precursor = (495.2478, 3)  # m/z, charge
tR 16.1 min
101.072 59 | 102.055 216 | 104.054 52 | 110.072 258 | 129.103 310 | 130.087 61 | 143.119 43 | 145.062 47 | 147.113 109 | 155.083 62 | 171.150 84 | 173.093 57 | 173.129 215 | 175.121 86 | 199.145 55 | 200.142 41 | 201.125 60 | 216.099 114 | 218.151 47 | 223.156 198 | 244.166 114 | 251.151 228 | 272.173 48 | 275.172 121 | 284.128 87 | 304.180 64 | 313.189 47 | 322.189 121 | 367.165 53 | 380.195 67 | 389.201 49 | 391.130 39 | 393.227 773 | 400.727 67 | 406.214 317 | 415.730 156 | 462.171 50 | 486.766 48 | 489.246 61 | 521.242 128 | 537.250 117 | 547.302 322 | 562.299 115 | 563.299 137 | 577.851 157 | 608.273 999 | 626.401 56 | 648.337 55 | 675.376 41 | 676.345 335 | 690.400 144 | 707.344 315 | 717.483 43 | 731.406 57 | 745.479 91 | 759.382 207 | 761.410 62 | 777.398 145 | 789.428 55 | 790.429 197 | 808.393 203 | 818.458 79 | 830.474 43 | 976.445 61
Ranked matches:
1. HIAAPGETVSDMGAK 99%
Mods: none; Chemical formula: C62H102N18O22S; Explained intensity: 70%; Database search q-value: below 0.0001; Protein match: Beta-ketoacyl-[acyl-carrier-protein] synthase III (fabH, A0A4P6HM95); Order not shown by the fragments: H1-I2, P5-G6
Peak identities: 102.055 (imm(E)) | 104.054 (imm(M)) | 110.072 (imm(H)) | 129.103 (y1-H2O) | 130.087 (y1-NH3) | 147.113 (y1) | 155.083 (int(PG)) | 200.142 (y2-H2O) | 201.125 (y2-NH3) | 218.151 (y2) | 223.156 (a2) | 251.151 (b2) | 275.172 (y3) | 284.128 (int(PGE)) | 304.180 (b3-H2O) | 322.189 (b3) | 380.195 (b8-H2O++) | 389.201 (b8++) | 391.130 (int(SDMG)) | 393.227 (b4) | 406.214 (y4) | 489.246 (p-H2O+++) | 521.242 (y5) | 537.250 (y11-H2O++) | 547.302 (b6) | 608.273 (y6) | 676.345 (b7) | 707.344 (y7) | 759.382 (b8-H2O) | 777.398 (b8) | 808.393 (y8) | 976.445 (y10-H2O)

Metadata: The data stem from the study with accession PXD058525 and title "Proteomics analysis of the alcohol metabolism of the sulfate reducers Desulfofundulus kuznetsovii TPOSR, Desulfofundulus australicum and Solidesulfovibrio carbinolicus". The sample: material: cells; genotype: wild type; treatment: electron donor: methanol; dose: 20 mM; medium: sulfate basal medium with cobalt and vitamin B12; time: mid-exponential phase. Enzyme used for proteolysis: trypsin. Note that the data were acquired on Orbitrap Exploris 480 with HCD fragmentation.